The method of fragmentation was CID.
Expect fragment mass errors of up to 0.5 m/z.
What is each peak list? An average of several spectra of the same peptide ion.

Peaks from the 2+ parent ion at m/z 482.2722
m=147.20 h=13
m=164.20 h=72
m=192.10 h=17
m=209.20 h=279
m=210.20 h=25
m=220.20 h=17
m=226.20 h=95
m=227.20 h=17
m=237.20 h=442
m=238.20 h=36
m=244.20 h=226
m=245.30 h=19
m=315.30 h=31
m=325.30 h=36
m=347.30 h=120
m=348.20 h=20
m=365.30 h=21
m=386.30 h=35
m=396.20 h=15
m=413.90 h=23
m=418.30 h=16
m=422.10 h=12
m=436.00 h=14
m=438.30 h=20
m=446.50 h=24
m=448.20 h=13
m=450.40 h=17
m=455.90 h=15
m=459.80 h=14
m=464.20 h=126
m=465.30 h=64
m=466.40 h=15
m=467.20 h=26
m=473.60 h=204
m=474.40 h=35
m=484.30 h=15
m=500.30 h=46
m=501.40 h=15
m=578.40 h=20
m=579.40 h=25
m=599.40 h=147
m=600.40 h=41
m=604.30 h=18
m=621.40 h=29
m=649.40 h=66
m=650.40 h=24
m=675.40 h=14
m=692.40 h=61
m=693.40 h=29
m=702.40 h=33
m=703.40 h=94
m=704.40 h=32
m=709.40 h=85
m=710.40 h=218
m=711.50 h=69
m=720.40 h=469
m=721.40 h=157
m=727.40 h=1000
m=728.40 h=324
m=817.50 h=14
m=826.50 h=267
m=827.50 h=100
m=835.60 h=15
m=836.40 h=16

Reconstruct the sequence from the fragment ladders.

At charge 2+, a precursor m/z of 482.2722 gives a neutral mass of 962.530 Da.

y fragments, read from the C-terminus, starting with one water and one proton (19.018):
y2 244.20: +225.18 = maybe K/Q + P; order not shown
y3 315.30: +71.10 = A
y4 386.30: +71.00 = A
y5 500.30: +114.00 = N
y6 599.40: +99.10 = V
y7 727.40: +128.00 = K/Q
y8 826.50: +99.10 = V
From the final y ion to the full peptide (MH+): 137.04 = H

b-ion ladder, read starting at the N-terminus, from a single proton (1.007):
b2 237.20: +236.19 = maybe H + V; order not shown
b3 365.30: +128.10 = K/Q
b4 464.20: +98.90 = V
b5 578.40: +114.20 = N
b6 649.40: +71.00 = A
b7 720.40: +71.00 = A
From the final b ion to the full peptide (MH+, water subtracted): 225.13 = maybe K/Q + P; order not shown

From these steps alone: HV(K/Q)VNAA(225.18 Da).

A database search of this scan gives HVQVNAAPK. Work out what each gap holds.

PK weighs 225.148, for the gap of 225.18.
The whole peptide comes to 962.530 Da, against 962.530 measured.

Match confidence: 99%
What each peak is: y7 = 727.40; b7 = 720.40; b2 = 237.20; y7 13C = 728.40; a2 = 209.20; y8 = 826.50; y2 = 244.20; y7-NH3 = 710.40; p-H2O++ = 473.60; b7 13C = 721.40; y6 = 599.40; b4 = 464.20; b3-H2O = 347.30; y8 13C = 827.50; y2-H2O = 226.20; b7-NH3 = 703.40; y7-H2O = 709.40; y7-NH3 13C = 711.50; b6 = 649.40; a7 = 692.40; y5 = 500.30; y6 13C = 600.40; y4 = 386.30; b7-H2O = 702.40; b7-NH3 13C = 704.40; y3 = 315.30; a6 = 621.40; b6 13C = 650.40; y8++ = 413.90; b3 = 365.30; b5 = 578.40; y5 13C = 501.40